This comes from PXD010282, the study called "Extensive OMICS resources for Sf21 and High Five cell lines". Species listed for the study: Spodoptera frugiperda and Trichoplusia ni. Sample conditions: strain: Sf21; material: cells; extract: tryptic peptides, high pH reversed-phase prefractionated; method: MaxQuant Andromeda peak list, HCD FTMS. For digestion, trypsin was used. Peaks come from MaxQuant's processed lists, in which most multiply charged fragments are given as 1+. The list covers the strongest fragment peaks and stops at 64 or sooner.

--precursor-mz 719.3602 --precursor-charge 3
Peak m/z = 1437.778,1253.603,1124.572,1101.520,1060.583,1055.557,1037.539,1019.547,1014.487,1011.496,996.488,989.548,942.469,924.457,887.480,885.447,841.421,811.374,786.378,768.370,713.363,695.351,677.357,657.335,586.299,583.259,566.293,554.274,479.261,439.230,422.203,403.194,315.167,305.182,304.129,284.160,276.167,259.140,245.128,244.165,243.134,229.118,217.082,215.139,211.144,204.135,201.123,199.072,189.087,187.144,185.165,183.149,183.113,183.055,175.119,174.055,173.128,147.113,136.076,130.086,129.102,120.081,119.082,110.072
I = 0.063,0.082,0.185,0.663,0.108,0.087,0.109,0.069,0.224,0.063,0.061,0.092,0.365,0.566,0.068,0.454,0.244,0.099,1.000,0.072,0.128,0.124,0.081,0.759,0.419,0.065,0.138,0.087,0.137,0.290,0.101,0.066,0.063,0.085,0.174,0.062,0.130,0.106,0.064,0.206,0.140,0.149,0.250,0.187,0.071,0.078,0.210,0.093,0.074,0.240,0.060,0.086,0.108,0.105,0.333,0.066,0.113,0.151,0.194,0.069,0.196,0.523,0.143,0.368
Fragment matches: 175.119 [y(1) +R]; 276.167 [y(2) +T]; 439.230 [y(3) +Y]; 586.299 [y(4) +F]; 657.335 [y(5) +A]; 786.378 [y(6) +E]; 885.447 [y(7) +V]; 1014.487 [y(8) +E]; 1101.520 [y(9) +S]; 243.134 [b(2) +IE]; 479.261 [b(4) +VH]; 566.293 [b(5) +S]; 713.363 [b(6) +F]; 841.421 [b(7) +Q]; 942.469 [b(8) +T]; 1055.557 [b(9) +L]; 259.140 [y(2)-17]; 422.203 [y(3)-17]; 768.370 [y(6)-18]; 695.351 [b(6)-18]; 924.457 [b(8)-18]; 1037.539 [b(9)-18]; 1124.572 [b(10)-18]; 215.139 [a(2)]; 173.128 [LS-28 internal]; 183.113 [LS-18 internal]; 189.087 [SE-28 internal]; 199.072 [SE-18 internal]; 201.123 [LS internal]; 217.082 [SE internal]; 229.118 [EV internal]; 110.072 [immonium H]; 120.081 [immonium F]; 136.076 [immonium Y]
First choice: IEVHSFQTLSEVEAFYTR
How sure: 0.99
Runners-up: -
Modifications: none
Formula: C98H146N24O31
Monoisotopic mass: 2155.0586 Da
Share of listed intensity explained: 76%
Species: Spodoptera frugiperda